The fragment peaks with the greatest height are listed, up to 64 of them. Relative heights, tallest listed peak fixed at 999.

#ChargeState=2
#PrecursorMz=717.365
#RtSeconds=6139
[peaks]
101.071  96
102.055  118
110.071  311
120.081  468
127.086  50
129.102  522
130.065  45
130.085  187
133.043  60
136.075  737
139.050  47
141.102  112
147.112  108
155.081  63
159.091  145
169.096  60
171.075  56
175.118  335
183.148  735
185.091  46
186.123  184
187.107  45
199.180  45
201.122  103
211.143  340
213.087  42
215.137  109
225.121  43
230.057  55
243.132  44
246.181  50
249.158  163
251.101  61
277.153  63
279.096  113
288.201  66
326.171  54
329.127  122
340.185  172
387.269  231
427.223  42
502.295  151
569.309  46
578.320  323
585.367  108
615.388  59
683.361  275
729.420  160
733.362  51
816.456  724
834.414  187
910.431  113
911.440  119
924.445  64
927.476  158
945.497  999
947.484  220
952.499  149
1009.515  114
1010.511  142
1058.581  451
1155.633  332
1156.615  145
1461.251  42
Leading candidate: YDPLESNLDVIR 99%
Intensity explained: 57%
Bond coverage: 9 of 11
Protein: V-type proton ATPase 21 kDa proteolipid subunit c'' (MEDL_38112, A0A8S3ST96)
Observed mass: 1432.715 Da
Order not fixed by the main ion series: Y1-D2, N7-L8
Ion assignments: 945.50: y8 | 136.08: Y immonium | 183.15: internal PL-CO | 816.46: y7 | 1058.58: y9 | 211.14: internal PL | 175.12: y1 | 1155.63: y10 | 578.32: y10++ | 387.27: y3 | 340.19: internal PLE | 729.42: y6 | 927.48: y8-H2O | 502.30: y4 | 102.06: E immonium | 279.10: b2 | 215.14: internal LE-CO | 288.20: y2 | 251.10: a2 | 326.17: internal DPL | 185.09: internal DP-CO | 569.31: y10-H2O++ | 243.13: internal LE | 225.12: internal LE-H2O | 213.09: internal DP

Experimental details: The sample originates from Mytilus edulis. The sample: material: digestive gland mitochondria; extract: phosphoprotein enrichment; treatment: hypoxia-reoxygenation (10 min anoxia, 15 min reoxygenation). Protease used: trypsin. What were the spectra measured on? Q Exactive.